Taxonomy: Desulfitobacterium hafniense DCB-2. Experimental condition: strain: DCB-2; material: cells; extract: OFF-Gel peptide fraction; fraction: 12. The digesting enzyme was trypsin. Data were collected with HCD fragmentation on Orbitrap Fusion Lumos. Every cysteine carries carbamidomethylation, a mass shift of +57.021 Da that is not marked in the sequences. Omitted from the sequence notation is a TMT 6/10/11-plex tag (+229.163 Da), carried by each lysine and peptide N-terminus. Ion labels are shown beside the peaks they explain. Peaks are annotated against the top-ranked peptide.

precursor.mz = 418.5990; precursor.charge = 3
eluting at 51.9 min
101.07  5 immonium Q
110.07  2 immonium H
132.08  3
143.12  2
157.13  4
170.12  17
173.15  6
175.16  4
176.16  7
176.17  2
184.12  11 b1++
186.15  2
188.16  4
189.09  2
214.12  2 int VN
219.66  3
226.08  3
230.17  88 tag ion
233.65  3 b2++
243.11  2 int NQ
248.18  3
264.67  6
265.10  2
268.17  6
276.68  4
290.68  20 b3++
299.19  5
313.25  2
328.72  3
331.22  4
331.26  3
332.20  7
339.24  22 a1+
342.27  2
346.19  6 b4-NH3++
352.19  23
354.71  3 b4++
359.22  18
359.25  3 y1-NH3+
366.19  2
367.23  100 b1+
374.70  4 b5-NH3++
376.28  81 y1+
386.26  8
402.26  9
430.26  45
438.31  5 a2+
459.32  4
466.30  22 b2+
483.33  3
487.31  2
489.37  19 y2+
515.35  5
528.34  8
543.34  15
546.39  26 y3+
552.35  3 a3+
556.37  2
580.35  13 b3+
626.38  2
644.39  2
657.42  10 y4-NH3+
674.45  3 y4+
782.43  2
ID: HVNQGLK
Certainty: secure
Modifications: only the fixed ones
Formula: C50[13C]8H98N14[15N]2O14
Calculated mass: 1252.7658 Da
Backbone bonds with an ion: 6 of 6
Protein: Protein translocase subunit SecA (secA, Q24MT3)
Position in protein: 288-294
Measured neutral mass: 1252.775 Da
Specificity: one end was not made by the enzyme
Order not fixed by the main ion series: none